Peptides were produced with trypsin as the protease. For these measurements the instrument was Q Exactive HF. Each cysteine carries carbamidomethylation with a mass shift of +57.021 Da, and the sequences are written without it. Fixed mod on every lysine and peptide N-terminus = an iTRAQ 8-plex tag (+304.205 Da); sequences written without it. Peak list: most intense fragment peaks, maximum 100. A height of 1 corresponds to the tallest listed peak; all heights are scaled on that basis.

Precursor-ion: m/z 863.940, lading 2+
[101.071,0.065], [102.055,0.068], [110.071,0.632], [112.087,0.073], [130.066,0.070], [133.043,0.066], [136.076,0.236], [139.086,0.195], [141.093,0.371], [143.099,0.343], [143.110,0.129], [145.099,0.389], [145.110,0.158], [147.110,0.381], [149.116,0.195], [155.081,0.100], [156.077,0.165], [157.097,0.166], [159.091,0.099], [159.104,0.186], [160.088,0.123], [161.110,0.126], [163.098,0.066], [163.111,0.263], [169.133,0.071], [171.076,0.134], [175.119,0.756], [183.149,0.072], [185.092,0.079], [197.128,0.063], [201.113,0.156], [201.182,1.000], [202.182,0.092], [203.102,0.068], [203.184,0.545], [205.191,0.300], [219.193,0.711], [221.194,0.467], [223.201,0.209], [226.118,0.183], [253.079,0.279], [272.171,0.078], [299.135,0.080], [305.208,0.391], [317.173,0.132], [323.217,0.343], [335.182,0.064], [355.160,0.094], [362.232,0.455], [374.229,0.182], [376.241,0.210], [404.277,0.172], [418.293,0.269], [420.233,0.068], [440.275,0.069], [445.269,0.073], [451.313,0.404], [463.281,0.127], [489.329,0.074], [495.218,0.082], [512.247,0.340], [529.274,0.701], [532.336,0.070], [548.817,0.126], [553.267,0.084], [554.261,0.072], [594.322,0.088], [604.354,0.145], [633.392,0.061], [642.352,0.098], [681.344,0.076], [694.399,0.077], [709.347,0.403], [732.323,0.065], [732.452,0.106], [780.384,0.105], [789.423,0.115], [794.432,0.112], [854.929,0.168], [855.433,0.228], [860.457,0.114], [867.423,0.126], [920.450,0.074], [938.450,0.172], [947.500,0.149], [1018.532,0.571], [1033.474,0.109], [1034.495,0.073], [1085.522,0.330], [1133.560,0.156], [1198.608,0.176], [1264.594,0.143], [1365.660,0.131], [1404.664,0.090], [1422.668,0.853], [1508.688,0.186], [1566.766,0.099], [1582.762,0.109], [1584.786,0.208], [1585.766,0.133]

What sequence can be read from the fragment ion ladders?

With a charge of 2+, the precursor at m/z 863.940 amounts to 1725.865 Da as a neutral molecule.

y series, C-terminal end first, starting from the mass of water plus a proton (19.018):
y1 175.119: +156.101 = R
y 529.274: +354.155 = residues left unassigned
y 642.352: +113.078 = L/I
y 789.423: +147.071 = F
y 860.457: +71.034 = A
y 947.500: +87.043 = S
y 1018.532: +71.032 = A
y 1133.560: +115.028 = D
y 1264.594: +131.034 = M
y 1365.660: +101.066 = T
Step from the final y ion to the whole peptide (MH+): 361.21 = G with the terminal +304.21

b ladder (N-terminus first), start = proton (1.007):
b1 362.232: +361.225 = G with the terminal +304.21
b2 463.281: +101.049 = T
b3 594.322: +131.041 = M
b4 709.347: +115.025 = D
b5 780.384: +71.037 = A
b6 867.423: +87.039 = S
b7 938.450: +71.027 = A
b8 1085.522: +147.072 = F
b9 1198.608: +113.086 = L/I

The steps fix GTMDASAFL[354.155]R, where a mass stands for residues that they leave open. L is written for L/I.

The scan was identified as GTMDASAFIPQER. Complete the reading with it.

PQE weighs 354.154, for the gap of 354.155.
Peptide mass: 1725.866 Da (calculated).

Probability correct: 0.99
Matched peaks: y1 at 175.119, y4 at 529.274, y9 at 1018.532, b1 at 362.232, b4 at 709.347, y4-NH3 at 512.247, b8 at 1085.522, parent-NH3 2+ at 855.433, b9 at 1198.608, b7 at 938.450, parent-H2O 2+ at 854.929, y10 at 1133.560, y8 at 947.500, y11 at 1264.594, y12 at 1365.660, b2 at 463.281, b6 at 867.423, y6 at 789.423, y7 at 860.457, b5 at 780.384, y5 at 642.352, int PQE at 355.160, b3 at 594.322, b7-H2O at 920.450, imm(R-NH3) at 112.087, b2-H2O at 445.269, imm(E) at 102.055, imm(Q) at 101.071